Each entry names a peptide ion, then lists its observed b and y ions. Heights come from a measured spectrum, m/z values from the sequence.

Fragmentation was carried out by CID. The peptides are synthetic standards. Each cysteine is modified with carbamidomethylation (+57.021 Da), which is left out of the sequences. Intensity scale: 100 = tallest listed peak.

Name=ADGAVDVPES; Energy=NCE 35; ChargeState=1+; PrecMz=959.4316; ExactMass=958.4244
[332.145, 4] [y3];
[414.198, 5] [b5];
[431.214, 2] [y4];
[529.225, 13] [b6];
[546.241, 2] [y5];
[628.294, 100] [b7];
[725.346, 2] [b8];
[854.389, 19] [b9]
//

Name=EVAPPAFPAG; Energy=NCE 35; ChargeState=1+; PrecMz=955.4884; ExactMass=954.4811
[391.198, 3] [y4];
[559.287, 2] [y6];
[565.298, 5] [b6];
[656.340, 93] [y7];
[712.366, 100] [b7];
[727.377, 17] [y8];
[809.419, 1] [b8];
[880.456, 5] [b9]
//

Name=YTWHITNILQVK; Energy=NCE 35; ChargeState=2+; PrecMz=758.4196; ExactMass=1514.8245
[246.181, 4] [y2];
[265.118, 2] [b2];
[357.729, 6] [y6++];
[374.240, 9] [y3];
[451.198, 1] [b3];
[458.719, 4] [b7++];
[464.795, 1] [y8++];
[487.324, 17] [y4];
[515.261, 5] [b8++];
[533.324, 38] [y9++];
[571.803, 6] [b9++];
[588.257, 29] [b4];
[600.408, 6] [y5];
[626.364, 74] [y10++];
[635.833, 10] [b10++];
[676.888, 13] [y11++];
[685.367, 13] [b11++];
[701.341, 57] [b5];
[714.451, 22] [y6];
[802.388, 8] [b6];
[815.499, 100] [y7];
[916.431, 8] [b7];
[928.583, 78] [y8];
[1029.515, 27] [b8];
[1065.641, 53] [y9];
[1142.599, 23] [b9];
[1251.721, 9] [y10];
[1270.658, 20] [b10];
[1352.769, 1] [y11];
[1369.726, 14] [b11]
//